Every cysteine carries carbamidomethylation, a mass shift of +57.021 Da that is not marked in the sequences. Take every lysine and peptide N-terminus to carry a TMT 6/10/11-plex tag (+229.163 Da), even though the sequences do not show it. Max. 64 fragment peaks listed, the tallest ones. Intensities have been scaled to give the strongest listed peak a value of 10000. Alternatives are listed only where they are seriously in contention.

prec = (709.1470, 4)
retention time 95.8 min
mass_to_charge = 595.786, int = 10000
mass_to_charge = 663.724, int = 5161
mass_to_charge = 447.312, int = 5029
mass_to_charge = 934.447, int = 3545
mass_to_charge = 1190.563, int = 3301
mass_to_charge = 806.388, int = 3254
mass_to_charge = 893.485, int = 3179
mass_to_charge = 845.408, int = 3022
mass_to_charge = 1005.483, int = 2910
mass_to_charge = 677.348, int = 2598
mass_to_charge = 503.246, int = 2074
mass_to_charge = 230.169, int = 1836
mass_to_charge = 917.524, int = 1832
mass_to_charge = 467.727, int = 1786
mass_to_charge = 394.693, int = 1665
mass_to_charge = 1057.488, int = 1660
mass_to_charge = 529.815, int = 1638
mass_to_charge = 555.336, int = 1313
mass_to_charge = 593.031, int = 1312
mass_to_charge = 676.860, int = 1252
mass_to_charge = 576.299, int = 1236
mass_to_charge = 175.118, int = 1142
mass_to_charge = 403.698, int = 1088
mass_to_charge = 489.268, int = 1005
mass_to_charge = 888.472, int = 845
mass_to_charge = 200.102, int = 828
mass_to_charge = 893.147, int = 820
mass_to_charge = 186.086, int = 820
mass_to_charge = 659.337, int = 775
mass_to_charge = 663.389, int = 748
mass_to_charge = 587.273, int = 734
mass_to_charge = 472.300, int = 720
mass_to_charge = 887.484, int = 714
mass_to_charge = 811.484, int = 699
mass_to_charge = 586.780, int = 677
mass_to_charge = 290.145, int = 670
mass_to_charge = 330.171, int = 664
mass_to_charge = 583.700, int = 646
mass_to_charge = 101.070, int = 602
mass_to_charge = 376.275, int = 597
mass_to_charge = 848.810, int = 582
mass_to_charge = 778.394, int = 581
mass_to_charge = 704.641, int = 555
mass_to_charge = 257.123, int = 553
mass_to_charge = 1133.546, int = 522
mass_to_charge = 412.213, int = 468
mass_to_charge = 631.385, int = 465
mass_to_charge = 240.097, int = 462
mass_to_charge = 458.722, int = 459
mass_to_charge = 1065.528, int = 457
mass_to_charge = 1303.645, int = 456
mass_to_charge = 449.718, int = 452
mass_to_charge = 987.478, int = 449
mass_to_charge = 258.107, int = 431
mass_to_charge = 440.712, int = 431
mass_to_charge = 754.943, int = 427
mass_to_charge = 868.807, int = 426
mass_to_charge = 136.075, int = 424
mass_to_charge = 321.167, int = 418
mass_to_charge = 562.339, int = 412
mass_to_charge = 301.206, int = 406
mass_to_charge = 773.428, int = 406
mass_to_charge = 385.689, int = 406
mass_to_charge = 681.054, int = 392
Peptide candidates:
  ALGKDDFTKIPN[Deamidated]GVNGVEDR, probability 0.80
  something unlisted, probability 0.20
Interpreted peaks: b12³⁺ = 663.724; y8 = 845.408; intact tag = 230.169; y7²⁺ = 394.693; y10 = 1057.488; b6²⁺ = 529.815; b9³⁺ = 555.336; b10³⁺ = 593.031; y1 = 175.118; y14²⁺ = 888.472; b5²⁺ = 472.300; y2 = 290.145; b18³⁺ = 848.810; precursor-H2O⁴⁺ = 704.641; b1 = 301.206; y7-H2O²⁺ = 385.689

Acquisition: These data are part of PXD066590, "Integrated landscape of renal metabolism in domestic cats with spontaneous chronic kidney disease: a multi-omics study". Source species: Felis catus. Sample conditions: material: kidney cortex. Enzyme: trypsin. Data were collected on Orbitrap Fusion Lumos.